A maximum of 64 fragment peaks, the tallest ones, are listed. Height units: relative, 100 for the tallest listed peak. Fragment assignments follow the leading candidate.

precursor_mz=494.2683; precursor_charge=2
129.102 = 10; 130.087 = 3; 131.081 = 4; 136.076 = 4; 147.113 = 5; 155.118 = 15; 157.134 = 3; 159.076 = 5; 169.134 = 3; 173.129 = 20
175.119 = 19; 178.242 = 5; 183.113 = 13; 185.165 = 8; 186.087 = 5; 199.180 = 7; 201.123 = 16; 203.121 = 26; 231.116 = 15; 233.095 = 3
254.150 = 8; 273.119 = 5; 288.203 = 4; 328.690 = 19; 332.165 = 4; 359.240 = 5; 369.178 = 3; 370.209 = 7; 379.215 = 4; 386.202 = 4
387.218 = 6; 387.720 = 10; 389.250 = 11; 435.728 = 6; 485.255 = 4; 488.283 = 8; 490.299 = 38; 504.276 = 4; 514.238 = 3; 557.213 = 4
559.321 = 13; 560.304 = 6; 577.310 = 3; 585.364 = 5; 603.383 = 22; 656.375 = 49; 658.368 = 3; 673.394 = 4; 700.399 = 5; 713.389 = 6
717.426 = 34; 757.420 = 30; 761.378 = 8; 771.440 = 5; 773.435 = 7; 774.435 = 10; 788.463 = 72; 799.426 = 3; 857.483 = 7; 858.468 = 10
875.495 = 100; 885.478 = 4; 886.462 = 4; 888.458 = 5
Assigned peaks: [(656.38, "y6"), (757.42, "y7"), (203.12, "a2"), (175.12, "y1"), (328.69, "y6++"), (231.12, "b2"), (559.32, "y5"), (488.28, "y4"), (370.21, "y7-H2O++"), (435.73, "y8-H2O++"), (888.46, "y8"), (359.24, "y3"), (379.22, "y7++"), (332.17, "b3"), (288.20, "y2"), (369.18, "internal PAEA")]
Best hit: VMTPAEALR (prob. 99%)
PTMs: none
Elemental formula: C42H74N12O13S
Explained intensity: 28%
Neutral mass: 986.522 Da
Order not shown by the fragments: none

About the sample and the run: Material from Moorella thermoacetica ATCC 39073 was analysed. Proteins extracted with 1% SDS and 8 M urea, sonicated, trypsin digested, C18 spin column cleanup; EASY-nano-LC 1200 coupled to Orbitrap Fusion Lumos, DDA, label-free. The proteins had been digested by trypsin. The instrument in this experiment was Orbitrap Fusion Lumos; ions were fragmented by HCD.